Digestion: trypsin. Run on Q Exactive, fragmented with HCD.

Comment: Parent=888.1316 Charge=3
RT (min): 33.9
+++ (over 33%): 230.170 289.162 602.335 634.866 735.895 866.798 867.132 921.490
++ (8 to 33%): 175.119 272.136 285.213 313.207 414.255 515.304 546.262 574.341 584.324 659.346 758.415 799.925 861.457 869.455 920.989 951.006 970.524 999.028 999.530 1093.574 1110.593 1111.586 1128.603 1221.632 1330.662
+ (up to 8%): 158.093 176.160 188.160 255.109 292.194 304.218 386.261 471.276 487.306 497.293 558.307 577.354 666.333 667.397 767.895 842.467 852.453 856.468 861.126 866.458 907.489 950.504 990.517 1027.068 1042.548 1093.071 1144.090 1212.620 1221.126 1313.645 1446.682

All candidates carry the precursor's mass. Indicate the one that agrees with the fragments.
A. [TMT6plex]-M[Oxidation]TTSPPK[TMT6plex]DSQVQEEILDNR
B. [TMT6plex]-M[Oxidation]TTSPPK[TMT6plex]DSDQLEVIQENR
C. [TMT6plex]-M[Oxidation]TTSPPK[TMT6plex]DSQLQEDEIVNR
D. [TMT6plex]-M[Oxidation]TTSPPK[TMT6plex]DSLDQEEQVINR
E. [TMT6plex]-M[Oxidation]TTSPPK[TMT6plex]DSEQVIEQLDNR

Which one? B, [TMT6plex]-M[Oxidation]TTSPPK[TMT6plex]DSDQLEVIQENR. Ion types: b and y; matched: 8 for A, 13 for B, 8 for C, 9 for D and 8 for E.

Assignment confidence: 0.99
Fragment annotation:
  175.119 y1
  289.162 y2
  546.262 y4
  659.346 y5
  758.415 y6
  1128.603 y9
  1330.662 y11
  950.504 y14 2+
  999.028 y15 2+
  1042.548 y16 2+
  1093.071 y17 2+
  666.333 b4
  767.895 b10 2+
  158.093 y1-NH3
  272.136 y2-NH3
  869.455 y7-H2O
  1110.593 y9-H2O
  1313.645 y11-NH3
  990.517 y15-NH3 2+
  414.255 b2-CH4SO
  515.304 b3-CH4SO
  602.335 b4-CH4SO
  866.798 prec-CH4SO 3+
  667.397 int PPK[TMT6plex]D
  230.170 whole tag
  867.132 prec-CH4SO 3+ isotope
  951.006 y14 2+ isotope
  999.530 y15 2+ isotope
  1093.574 y17 2+ isotope